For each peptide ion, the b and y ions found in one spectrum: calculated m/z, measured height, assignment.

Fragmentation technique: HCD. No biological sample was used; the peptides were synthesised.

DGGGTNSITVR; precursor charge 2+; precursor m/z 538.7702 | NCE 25
173.056 24 b2
175.119 30 y1
230.077 24 b3
274.187 17 y2
287.099 23 b4
345.201 2 y6²⁺
375.235 77 y3
388.146 19 b5
395.725 6 y7²⁺
424.235 4 y8²⁺
452.746 12 y9²⁺
481.257 7 y10²⁺
488.319 41 y4
502.189 7 b6
575.351 63 y5
589.221 7 b7
689.394 100 y6
702.305 5 b8
790.442 41 y7
847.463 35 y8
904.485 17 y9

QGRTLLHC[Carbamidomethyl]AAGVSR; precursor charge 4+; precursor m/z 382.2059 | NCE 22
175.119 6 y1
181.113 4 y3²⁺
209.624 3 y4²⁺
262.151 72 y2
322.836 11 b8³⁺
346.515 10 b9³⁺
360.677 8 y7²⁺
361.219 17 y3
370.194 3 b10³⁺
403.735 10 b7²⁺
418.241 100 y4
429.206 7 y8²⁺
466.586 22 y13³⁺
483.751 15 b8²⁺
485.748 4 y9²⁺
489.278 45 y5
519.269 21 b9²⁺
554.788 7 b10²⁺
560.315 16 y6
583.298 20 b11²⁺
669.404 4 b6
720.346 12 y7

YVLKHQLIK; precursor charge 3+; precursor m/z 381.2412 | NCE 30
147.113 53 y1
260.197 20 y2
263.139 17 b2
319.703 23 y5²⁺
373.281 13 y3
383.750 33 y6²⁺
385.221 7 b6²⁺
440.292 57 y7²⁺
489.827 27 y8²⁺
501.340 20 y4
638.398 100 y5
766.493 37 y6
879.577 7 y7

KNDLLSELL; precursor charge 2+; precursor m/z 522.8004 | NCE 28
132.102 35 y1
245.186 24 y2
358.172 2 b3
374.229 1 y3
400.711 2 b7²⁺
457.253 2 b8²⁺
461.261 3 y4
471.256 7 b4
584.340 21 b5
671.372 9 b6
800.415 100 b7
913.499 48 b8

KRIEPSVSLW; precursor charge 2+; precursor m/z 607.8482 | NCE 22
205.097 38 y1
318.181 17 y2
405.213 8 y3
449.261 21 b8²⁺
505.803 100 b9²⁺
527.330 12 b4
688.366 8 y6
810.483 21 b7
897.515 21 b8
1010.599 46 b9

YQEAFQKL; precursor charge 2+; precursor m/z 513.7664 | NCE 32
132.102 52 y1
260.197 100 y2
268.166 5 y4²⁺
292.129 10 b2
388.255 22 y3
421.172 6 b3
448.219 23 b7²⁺
492.209 5 b4
535.324 36 y4
606.361 42 y5
735.404 40 y6
895.431 22 b7

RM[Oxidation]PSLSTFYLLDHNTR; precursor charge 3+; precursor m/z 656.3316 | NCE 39
175.119 22 y1
244.618 3 b4²⁺
264.138 11 y4²⁺
276.167 8 y2
304.144 6 b2
321.651 6 y5²⁺
344.676 2 b6²⁺
378.193 5 y6²⁺
390.210 16 y3
434.735 5 y7²⁺
488.229 9 b4
527.268 100 y4
601.313 14 b5
642.295 39 y5
688.345 9 b6
755.379 48 y6
789.392 29 b7
868.464 33 y7
936.461 21 b8
1031.527 18 y8
1099.524 6 b9
1178.595 5 y9
1279.643 1 y10

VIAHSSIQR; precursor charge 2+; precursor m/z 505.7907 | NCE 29
175.119 10 y1
213.160 35 b2
284.197 5 b3
303.178 2 y2
364.196 76 y6²⁺
399.714 100 y7²⁺
416.262 3 y3
421.256 8 b4
456.257 33 y8²⁺
503.294 17 y4
508.288 4 b5
590.326 77 y5
727.385 40 y6
798.422 96 y7
911.506 5 y8

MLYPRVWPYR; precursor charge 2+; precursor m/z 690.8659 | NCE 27
175.119 100 y1
245.132 51 b2
408.195 18 b3
435.235 15 y3
487.272 20 y7²⁺
568.804 11 y8²⁺
621.314 9 y4
720.383 19 y5
760.417 13 b6
946.497 33 b7
1206.613 66 b9

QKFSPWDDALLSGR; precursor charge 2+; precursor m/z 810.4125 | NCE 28
175.119 2 y1
232.140 5 y2
257.161 11 b2
319.172 16 y3
404.229 32 b3
432.257 11 y4
491.261 16 b4
545.341 7 y5
565.285 16 y10²⁺
608.801 7 y11²⁺
616.378 23 y6
731.405 25 y7
746.383 18 y13²⁺
846.432 14 y8
889.420 5 b7
1032.511 9 y9
1129.564 100 y10
1216.596 52 y11
1363.664 66 y12

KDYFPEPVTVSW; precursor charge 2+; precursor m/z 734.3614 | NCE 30
205.097 72 y1
244.129 9 b2
292.129 100 y2
390.682 2 b6²⁺
391.198 6 y3
407.193 5 b3
439.208 3 b7²⁺
539.266 8 b9²⁺
554.261 23 b4
688.366 10 y6
780.356 38 b6
914.462 5 y8
976.477 18 b8
1077.525 22 b9
1176.594 26 b10
1263.626 10 b11

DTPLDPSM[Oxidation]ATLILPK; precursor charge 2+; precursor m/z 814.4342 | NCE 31
147.113 8 y1
217.082 6 b2
244.166 87 y2
314.135 6 b3
357.250 29 y3
427.219 7 b4
470.334 7 y4
542.246 4 b5
543.815 26 y10²⁺
583.418 5 y5
601.328 12 y11²⁺
639.298 1 b6
684.465 5 y6
706.397 77 y13²⁺
755.503 9 y7
902.538 4 y8
989.570 9 y9
1086.623 100 y10
1201.650 37 y11
1271.619 1 b12
1314.734 7 y12
1411.786 4 y13

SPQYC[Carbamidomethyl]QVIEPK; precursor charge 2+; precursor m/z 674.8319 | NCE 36
147.113 17 y1
185.092 17 b2
244.166 100 y2
313.151 11 b3
373.208 9 y3
476.214 7 b4
486.292 13 y4
585.361 9 y5
631.316 6 y10²⁺
636.245 2 b5
713.419 6 y6
764.303 6 b6
863.372 6 b7
873.450 18 y7
1036.513 20 y8
1164.572 7 y9

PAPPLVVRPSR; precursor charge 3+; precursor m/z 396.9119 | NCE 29
169.097 17 b2
175.119 3 y1
357.224 3 y6²⁺
359.204 3 y3
413.767 6 y7²⁺
462.293 79 y8²⁺
510.819 100 y9²⁺
546.338 28 y10²⁺
923.578 5 y8